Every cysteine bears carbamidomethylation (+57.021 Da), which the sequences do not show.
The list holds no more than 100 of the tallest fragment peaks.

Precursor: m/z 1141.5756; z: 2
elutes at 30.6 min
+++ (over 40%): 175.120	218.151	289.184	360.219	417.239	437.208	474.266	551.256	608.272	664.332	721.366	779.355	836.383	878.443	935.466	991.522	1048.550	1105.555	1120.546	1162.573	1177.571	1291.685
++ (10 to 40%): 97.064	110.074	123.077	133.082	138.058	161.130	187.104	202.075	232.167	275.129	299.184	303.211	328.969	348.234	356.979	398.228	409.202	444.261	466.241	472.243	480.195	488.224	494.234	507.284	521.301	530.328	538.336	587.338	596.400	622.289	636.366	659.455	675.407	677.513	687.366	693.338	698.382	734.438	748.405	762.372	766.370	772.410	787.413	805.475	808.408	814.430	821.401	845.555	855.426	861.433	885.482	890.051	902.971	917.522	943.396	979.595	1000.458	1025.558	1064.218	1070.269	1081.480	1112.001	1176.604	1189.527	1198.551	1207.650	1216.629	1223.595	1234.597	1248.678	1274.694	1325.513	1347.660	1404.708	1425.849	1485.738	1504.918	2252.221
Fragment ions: 1105.555 = b12, 474.266 = y5, 991.522 = b10, 878.443 = b9, 417.239 = y4, 1162.573 = b13, 1120.546 = y10, 360.219 = y3, 1177.571 = y11, 1048.550 = b11, 622.289 = b6-NH3
Potential peptides:
1) APVQNEAPALGGGEYQEPGGNVK (0.75)
Observed mass: 2281.137 Da

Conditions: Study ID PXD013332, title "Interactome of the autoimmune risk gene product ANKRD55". Species of origin: Homo sapiens. Recorded for this sample: strain: HEK293; material: cells; genotype: overexpression of FLAG-ANKRD55 isoform 001; extract: total protein extract, FLAG immunoprecipitate; method: nanoLC-MS/MS, LTQ Orbitrap XL, DDA CID. Digestion protease: trypsin. Note that fragmentation was by CID.